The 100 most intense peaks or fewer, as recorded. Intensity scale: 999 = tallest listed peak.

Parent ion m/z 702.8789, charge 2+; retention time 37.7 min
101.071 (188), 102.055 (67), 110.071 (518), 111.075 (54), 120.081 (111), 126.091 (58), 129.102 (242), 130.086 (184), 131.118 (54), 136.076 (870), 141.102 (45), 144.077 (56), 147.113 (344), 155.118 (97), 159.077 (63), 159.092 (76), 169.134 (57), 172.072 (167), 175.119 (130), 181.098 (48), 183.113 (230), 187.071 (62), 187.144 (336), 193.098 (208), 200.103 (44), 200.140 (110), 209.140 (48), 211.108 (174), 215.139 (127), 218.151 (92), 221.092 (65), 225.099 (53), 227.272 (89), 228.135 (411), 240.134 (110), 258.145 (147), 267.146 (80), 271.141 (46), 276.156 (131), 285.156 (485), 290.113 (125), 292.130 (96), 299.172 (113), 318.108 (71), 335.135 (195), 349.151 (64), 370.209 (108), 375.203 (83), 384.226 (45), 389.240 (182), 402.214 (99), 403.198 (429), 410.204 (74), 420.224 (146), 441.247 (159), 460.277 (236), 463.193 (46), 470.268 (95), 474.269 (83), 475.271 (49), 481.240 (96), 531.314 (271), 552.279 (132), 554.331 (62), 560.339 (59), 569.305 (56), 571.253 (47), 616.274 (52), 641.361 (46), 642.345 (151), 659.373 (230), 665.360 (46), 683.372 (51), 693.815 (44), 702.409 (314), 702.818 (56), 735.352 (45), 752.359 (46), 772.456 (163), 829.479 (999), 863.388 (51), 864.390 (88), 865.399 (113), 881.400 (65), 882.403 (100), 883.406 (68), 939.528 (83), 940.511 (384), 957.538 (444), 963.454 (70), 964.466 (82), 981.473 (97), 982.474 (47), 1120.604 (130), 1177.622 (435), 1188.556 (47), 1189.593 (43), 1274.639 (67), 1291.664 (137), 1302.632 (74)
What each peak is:
m/z 829.479: y8+
m/z 136.076: Imm-Y
m/z 285.156: b3+
m/z 957.538: y9+
m/z 1177.622: y11+
m/z 228.135: b2+
m/z 940.511: y9-NH3+
m/z 147.113: y1+
m/z 531.314: y5+
m/z 129.102: y1-H2O+
m/z 460.277: y4+
m/z 659.373: y6+
m/z 193.098: int. GY-CO
m/z 335.135: int. NGY
m/z 101.071: Imm-Q
m/z 130.086: y1-NH3+
m/z 389.240: y3+
m/z 211.108: b2-NH3+
m/z 172.072: int. NG
m/z 772.456: y7+
m/z 642.345: y6-NH3+
m/z 258.145: y2-H2O+
m/z 1291.664: y12+
m/z 276.156: y2+
m/z 1120.604: y10+
m/z 299.172: int. QGI
m/z 200.140: a2+
m/z 370.209: int. GIQA
m/z 292.130: int. YQ
m/z 470.268: y9-H2O++
m/z 939.528: y9-H2O+
m/z 267.146: b3-H2O+
m/z 102.055: Imm-E
m/z 1274.639: y12-NH3+
m/z 221.092: int. GY
m/z 349.151: int. GYQ
m/z 144.077: int. NG-CO
m/z 616.274: b6-NH3+
m/z 641.361: y6-H2O+
m/z 463.193: int. NGYQ
m/z 271.141: int. QAA
m/z 384.226: int. IQAA
m/z 200.103: int. QA
Likeliest peptide: INGYQGIQAALEK
Match confidence: secure
Calculated monoisotopic mass: 1403.7409 Da; Matched intensity: 60%; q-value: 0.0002; Precursor neutral mass: 1403.743 Da; Stretches of unproven order: none

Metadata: The peptides result from digestion with trypsin. Fragmentation was carried out by HCD.